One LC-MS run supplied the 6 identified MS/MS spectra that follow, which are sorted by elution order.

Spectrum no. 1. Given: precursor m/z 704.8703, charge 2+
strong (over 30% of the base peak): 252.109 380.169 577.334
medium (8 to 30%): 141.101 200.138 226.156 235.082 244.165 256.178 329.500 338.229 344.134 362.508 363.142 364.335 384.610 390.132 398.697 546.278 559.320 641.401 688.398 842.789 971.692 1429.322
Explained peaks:
- y2, 244.165
- b2, 252.109
- b3, 380.169
- y2-H2O, 226.156
- b2-NH3, 235.082
- b3-NH3, 363.142
Likeliest peptide: NHQVLQAM[Oxidation]NLPK
Probability: 90%
Chemical formula: C60H101N19O18S
Intensity explained: 42%
Cleavages seen: 3 of 11
Precursor neutral mass: 1407.726 Da

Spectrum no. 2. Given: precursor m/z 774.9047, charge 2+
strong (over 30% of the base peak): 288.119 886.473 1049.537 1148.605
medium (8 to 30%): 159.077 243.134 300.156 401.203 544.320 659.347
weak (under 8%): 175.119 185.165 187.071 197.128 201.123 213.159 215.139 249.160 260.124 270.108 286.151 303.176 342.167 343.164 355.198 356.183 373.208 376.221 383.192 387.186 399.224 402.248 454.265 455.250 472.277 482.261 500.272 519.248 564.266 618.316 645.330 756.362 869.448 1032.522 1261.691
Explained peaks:
- y1, 175.119
- y2, 303.176
- y3, 402.248
- y5, 544.320
- y6, 659.347
- y8, 886.473
- y9, 1049.537
- y10, 1148.605
- y11, 1261.691
- b2, 159.077
- b3, 288.119
- b4, 401.203
- b5, 500.272
- y2-NH3, 286.151
- y7-NH3, 756.362
- y8-NH3, 869.448
- b3-H2O, 270.108
- b4-H2O, 383.192
- b5-H2O, 482.261
- b6-H2O, 645.330
- a3, 260.124
- a4, 373.208
- a5, 472.277
- int(LV-CO), 185.165
- int(GE), 187.071
- int(LV), 213.159
- int(EL-CO), 215.139
- int(EL), 243.134
- int(GEL), 300.156
- int(LVY), 376.221
- int(GELV), 399.224
Likeliest peptide: TGELVYLNDAAVQR
Probability: 99%
Chemical formula: C67H109N19O23
Intensity explained: 92%
Cleavages seen: 10 of 13
Precursor neutral mass: 1547.795 Da

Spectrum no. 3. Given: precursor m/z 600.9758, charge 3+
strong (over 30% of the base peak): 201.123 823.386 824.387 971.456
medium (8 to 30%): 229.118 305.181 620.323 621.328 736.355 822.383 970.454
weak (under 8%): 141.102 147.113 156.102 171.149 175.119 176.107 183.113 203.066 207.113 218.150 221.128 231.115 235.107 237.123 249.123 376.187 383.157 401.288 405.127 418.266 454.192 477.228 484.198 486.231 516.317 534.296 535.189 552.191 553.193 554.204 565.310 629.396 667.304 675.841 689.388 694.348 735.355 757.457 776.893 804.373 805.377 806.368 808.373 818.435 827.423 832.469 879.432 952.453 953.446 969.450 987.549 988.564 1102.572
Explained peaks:
- y1, 175.119
- y3, 401.288
- y4, 516.317
- y5, 629.396
- y6, 757.457
- y8, 987.549
- y9, 1102.572
- y10++, 620.323
- y13++, 776.893
- y14++, 827.423
- b2, 249.123
- y11-H2O++, 675.841
- y14-H2O++, 818.435
- b2-H2O, 231.115
- b14-NH3++, 805.377
- a2, 221.128
Likeliest peptide: FTAIEHDTEQIDLLR
Probability: 90%
Chemical formula: C79H125N21O27
Intensity explained: 11%
Cleavages seen: 10 of 14
Precursor neutral mass: 1799.906 Da

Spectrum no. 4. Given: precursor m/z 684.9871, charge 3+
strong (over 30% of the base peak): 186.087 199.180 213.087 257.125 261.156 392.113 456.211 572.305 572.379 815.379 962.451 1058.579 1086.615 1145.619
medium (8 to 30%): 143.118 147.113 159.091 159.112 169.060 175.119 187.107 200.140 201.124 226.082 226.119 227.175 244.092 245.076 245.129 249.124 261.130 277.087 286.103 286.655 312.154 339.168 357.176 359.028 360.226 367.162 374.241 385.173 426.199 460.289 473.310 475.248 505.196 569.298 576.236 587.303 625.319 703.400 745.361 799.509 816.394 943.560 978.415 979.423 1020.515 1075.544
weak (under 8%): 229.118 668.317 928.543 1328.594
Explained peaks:
- y1, 147.113
- y2, 261.156
- y3, 360.226
- y4, 475.248
- y5, 572.305
- y5++, 286.655
- y7, 815.379
- y8, 962.451
- y9, 1075.544
- b6, 587.303
- b9, 978.415
- b3-H2O, 286.103
- b4-H2O, 385.173
- b5-H2O, 456.211
- b6-H2O, 569.298
- int(PDV), 312.154
- int(M[Oxidation]ED), 392.113
- int(NPDV), 426.199
- int(LM[Oxidation]ED), 505.196
Likeliest peptide: ESSVALM[Oxidation]EDLFENPDVNK
Probability: 99%
Chemical formula: C87H137N21O34S
Intensity explained: 39%
Cleavages seen: 9 of 17
Precursor neutral mass: 2051.939 Da
Probably mixed in: GQAVVNGDEVSAENIVVNLK [z=3] - b2 186.087, b3 257.125, y3 374.241, y4 473.310, y5 572.379, y8 928.543, y10 1086.615

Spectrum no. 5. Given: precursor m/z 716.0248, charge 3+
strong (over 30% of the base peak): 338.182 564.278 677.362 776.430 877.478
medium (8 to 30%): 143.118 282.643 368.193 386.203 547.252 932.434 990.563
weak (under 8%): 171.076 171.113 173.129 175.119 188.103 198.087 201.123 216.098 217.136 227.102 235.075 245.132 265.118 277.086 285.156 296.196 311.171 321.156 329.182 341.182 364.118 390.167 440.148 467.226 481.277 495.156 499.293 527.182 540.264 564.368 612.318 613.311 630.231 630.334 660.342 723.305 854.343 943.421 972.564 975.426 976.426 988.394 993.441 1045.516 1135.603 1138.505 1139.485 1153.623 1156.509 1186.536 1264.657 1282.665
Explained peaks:
- y1, 175.119
- y2, 338.182
- y3, 467.226
- y4, 564.278
- y4++, 282.643
- y5, 677.362
- y6, 776.430
- y7, 877.478
- y8, 990.563
- y9, 1153.623
- y10, 1282.665
- b2, 171.113
- b3, 285.156
- b4, 386.203
- b5, 499.293
- b6, 630.334
- b9, 993.441
- b10, 1156.509
- y2-NH3, 321.156
- y4-NH3, 547.252
- y5-NH3, 660.342
- y9-H2O, 1135.603
- y10-H2O, 1264.657
- b4-H2O, 368.193
- b5-H2O, 481.277
- b6-H2O, 612.318
- b9-H2O, 975.426
- b10-NH3, 1139.485
- a2, 143.118
- int(TV-CO), 173.129
- int(NT-CO), 188.103
- int(NT-H2O), 198.087
- int(TV), 201.123
- int(NT), 216.098
- int(LM-CO), 217.136
- int(PE), 227.102
- int(SM[Oxidation]), 235.075
- int(LM), 245.132
- int(M[Oxidation]E), 277.086
- int(INT-H2O), 311.171
- int(INT), 329.182
- int(SM[Oxidation]E), 364.118
- int(PEY), 390.167
- int(M[Oxidation]EY), 440.148
- int(MSM[Oxidation]E), 495.156
- int(SM[Oxidation]EY), 527.182
- b9-H2O isotope, 976.426
Likeliest peptide: GINTLMSM[Oxidation]EYLTVIPEYR
Probability: 95%
Chemical formula: C95H152N22O30S2
Intensity explained: 90%
Cleavages seen: 15 of 17
Precursor neutral mass: 2145.053 Da

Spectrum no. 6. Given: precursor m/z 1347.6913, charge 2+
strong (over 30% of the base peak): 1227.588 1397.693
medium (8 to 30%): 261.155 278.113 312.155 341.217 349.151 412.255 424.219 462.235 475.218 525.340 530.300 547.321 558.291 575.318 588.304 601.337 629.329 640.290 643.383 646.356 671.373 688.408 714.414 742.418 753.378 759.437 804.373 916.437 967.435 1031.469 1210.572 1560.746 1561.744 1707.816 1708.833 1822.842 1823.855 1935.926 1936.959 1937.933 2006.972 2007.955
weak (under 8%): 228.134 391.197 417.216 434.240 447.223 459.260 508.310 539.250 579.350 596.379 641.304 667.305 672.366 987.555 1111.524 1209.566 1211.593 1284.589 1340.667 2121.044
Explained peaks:
- y2, 261.155
- y3, 424.219
- y4, 539.250
- y5, 640.290
- y6, 753.378
- y7, 916.437
- y8, 1031.469
- y10, 1227.588
- y11, 1340.667
- y12, 1397.693
- y13, 1560.746
- y14, 1707.816
- y15, 1822.842
- y16, 1935.926
- y17, 2006.972
- b4, 462.235
- b5, 575.318
- b6, 688.408
- b7, 759.437
- b9, 987.555
- y10-H2O, 1209.566
- y10-NH3, 1210.572
- b5-NH3, 558.291
- b6-NH3, 671.373
- b7-NH3, 742.418
- a4, 434.240
- a5, 547.321
- int(NL), 228.134
- int(YN), 278.113
- int(PVD), 312.155
- int(NLL), 341.217
- int(AYN), 349.151
- int(YNL), 391.197
- int(NLLA), 412.255
- int(ALDF), 447.223
- int(PVDY), 475.218
- int(PVDYL), 588.304
- y13 isotope, 1561.744
- y14 isotope, 1708.833
- y15 isotope, 1823.855
Likeliest peptide: LAYNLLALDFYGIPVDYLTDYNK
Probability: 99%
Chemical formula: C129H188N26O37
Intensity explained: 74%
Cleavages seen: 17 of 22
Precursor neutral mass: 2693.368 Da

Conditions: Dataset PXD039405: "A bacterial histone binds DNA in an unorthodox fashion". The proteins were cleaved with trypsin. How were the ions fragmented? By HCD.